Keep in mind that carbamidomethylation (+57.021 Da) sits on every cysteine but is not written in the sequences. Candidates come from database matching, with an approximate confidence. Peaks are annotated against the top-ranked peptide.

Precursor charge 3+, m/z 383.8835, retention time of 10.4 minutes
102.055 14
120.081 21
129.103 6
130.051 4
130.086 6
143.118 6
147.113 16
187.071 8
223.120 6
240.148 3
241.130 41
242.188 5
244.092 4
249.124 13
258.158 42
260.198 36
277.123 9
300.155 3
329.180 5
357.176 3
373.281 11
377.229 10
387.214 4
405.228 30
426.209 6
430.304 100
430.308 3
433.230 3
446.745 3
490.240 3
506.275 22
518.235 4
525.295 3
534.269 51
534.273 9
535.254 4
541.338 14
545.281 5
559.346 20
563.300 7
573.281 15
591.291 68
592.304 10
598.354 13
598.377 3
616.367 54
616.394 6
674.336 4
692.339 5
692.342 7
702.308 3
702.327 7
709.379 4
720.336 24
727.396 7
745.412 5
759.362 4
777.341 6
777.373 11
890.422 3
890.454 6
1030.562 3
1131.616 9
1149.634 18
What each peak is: 147.11 y1 +K | 260.20 y2 +L | 373.28 y3 +L | 430.30 y4 +G | 559.35 y5 +E | 616.37 y6 +G | 745.41 y7 +E | 446.75 y8(2+) +F | 258.16 b2 +TR | 405.23 b3 +F | 534.27 b4 +E | 591.29 b5 +G | 720.34 b6 +E | 129.10 y1-18 | 130.09 y1-17 | 242.19 y2-18 | 541.34 y5-18 | 598.35 y6-18 | 727.40 y7-18 | 1030.56 y9-18 | 240.15 b2-18 | 241.13 b2-17 | 387.21 b3-18 | 573.28 b5-18 | 702.33 b6-18 | 377.23 a3 | 506.28 a4 | 692.34 a6 | 1149.63 prec | 187.07 EG internal | 244.09 GEG internal | 300.16 EGL internal | 357.18 GEGL internal | 490.24 RFEG internal | 102.06 imm(E) | 120.08 imm(F)
Possible sequences:
1. TRFEGEGLLK (near certain)
Error: +8.4 ppm
Share of listed intensity explained: 81%
Bonds covered: 8 of 9
Measured neutral mass: 1148.629 Da
Residues whose order the peaks leave open: T1-R2

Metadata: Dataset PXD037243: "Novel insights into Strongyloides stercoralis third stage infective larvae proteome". Species: Strongyloides stercoralis. Proteolytic enzyme: trypsin. Instrument: TripleTOF 5600.